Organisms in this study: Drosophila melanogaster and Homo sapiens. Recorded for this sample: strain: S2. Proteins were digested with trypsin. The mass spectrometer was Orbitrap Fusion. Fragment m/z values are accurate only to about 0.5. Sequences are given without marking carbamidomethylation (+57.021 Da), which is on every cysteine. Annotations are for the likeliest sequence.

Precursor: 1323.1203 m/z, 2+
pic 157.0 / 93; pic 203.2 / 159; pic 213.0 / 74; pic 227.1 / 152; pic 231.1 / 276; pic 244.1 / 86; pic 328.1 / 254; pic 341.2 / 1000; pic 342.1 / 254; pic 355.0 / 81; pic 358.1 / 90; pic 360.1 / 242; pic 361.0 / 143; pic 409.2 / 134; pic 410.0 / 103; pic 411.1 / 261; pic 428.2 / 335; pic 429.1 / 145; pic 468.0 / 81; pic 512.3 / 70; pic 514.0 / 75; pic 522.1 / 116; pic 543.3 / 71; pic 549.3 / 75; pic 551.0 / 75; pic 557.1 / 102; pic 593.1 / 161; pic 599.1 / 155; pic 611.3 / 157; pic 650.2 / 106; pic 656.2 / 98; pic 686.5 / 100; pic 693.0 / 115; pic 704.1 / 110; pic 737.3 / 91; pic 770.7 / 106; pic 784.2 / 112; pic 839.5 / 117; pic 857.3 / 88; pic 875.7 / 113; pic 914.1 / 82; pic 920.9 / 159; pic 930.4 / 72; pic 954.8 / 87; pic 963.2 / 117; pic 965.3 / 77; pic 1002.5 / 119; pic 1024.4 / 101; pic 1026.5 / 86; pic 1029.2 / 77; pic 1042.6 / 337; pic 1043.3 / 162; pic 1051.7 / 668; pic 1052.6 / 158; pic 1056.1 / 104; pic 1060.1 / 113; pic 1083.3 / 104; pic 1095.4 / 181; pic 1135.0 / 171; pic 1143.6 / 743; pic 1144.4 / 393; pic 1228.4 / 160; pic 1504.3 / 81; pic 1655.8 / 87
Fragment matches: {"y2 +PK": 244.1, "y3 +P": 341.2, "y4 +S": 428.2, "y5 +E": 557.1, "y6 +V": 656.2, "y9 +QEE": 1042.6, "y19²⁺": 1051.7, "y21²⁺ +PS": 1143.6, "b2 +MV": 231.1, "b3 +E": 360.1, "y2-NH3": 227.1, "y9-H2O": 1024.4, "b2-H2O": 213.0, "a2": 203.2}
Best candidate: MVEPSPETVGDFQSVQEEVESPPK
Match confidence: 99%
Chemical formula: C114H177N27O43S | Theoretical neutral mass: 2644.2214 Da | Precursor mass error: +1.7 ppm | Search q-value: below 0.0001 | Taxon: Drosophila melanogaster